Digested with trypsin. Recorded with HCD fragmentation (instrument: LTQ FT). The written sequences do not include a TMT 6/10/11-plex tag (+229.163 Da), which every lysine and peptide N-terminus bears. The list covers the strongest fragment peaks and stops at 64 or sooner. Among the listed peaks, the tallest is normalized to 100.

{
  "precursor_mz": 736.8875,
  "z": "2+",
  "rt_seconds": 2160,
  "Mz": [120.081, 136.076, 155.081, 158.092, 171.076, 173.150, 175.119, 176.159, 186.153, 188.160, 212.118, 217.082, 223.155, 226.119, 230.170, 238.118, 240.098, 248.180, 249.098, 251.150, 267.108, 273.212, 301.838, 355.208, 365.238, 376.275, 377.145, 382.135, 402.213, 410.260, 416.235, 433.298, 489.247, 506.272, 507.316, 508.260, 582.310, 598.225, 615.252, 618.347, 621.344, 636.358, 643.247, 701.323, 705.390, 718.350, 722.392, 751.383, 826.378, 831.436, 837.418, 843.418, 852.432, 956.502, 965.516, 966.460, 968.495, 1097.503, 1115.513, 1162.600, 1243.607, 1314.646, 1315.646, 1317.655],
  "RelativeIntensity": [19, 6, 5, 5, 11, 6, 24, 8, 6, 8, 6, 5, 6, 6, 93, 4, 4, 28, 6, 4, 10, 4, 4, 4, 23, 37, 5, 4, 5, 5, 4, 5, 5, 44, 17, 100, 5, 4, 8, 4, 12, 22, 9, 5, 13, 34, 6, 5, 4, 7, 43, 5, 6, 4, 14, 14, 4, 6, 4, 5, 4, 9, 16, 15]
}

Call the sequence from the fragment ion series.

Neutral precursor mass: 1471.760 Da, from m/z 736.8875 at charge 2+.

The y series goes from the C-terminus, and its starting value is water plus a proton (19.018):
y1 376.275: +357.257 = K(+229.16)
y2 507.316: +131.041 = M
y3 636.358: +129.042 = E
y4 751.383: +115.025 = D
y5 852.432: +101.049 = T
y6 965.516: +113.084 = L/I
From the final y ion to the full peptide (MH+): 507.25 = a gap that fits D + Y, or M + M(+15.99), after taking off the terminal +229.16 (order open)

The b series is read from the N-terminus and starts from a proton (1.007):
b2 508.260: +507.253 = a gap that fits D + Y, or F + M, or M + M(+15.99), after taking off the terminal +229.16 (order open)
b3 621.344: +113.084 = L/I
b4 722.392: +101.048 = T
b5 837.418: +115.026 = D
b6 966.460: +129.042 = E
b7 1097.503: +131.043 = M
From the end of the b ladder to the whole peptide (MH+, less water): 357.25 = K(+229.16)

Putting the steps together: {507.253}LTDEMK. This is not a full sequence. L stands for leucine or isoleucine, which have the same mass.

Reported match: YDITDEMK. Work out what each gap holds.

507.253 Da is [TMT6plex]-YD, whose residues add up to 507.253.
Peptide mass: 1471.763 Da (calculated).

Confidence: high, 99%
Marked peaks: {"immonium Y": 136.076, "intact tag": 230.170, "a1": 365.238, "y1": 376.275, "y2": 507.316, "b2": 508.260, "y3-H2O": 618.347, "b3": 621.344, "y3": 636.358, "b4": 722.392, "y4": 751.383, "b5": 837.418, "y5": 852.432, "y6": 965.516, "b6": 966.460, "b7": 1097.503}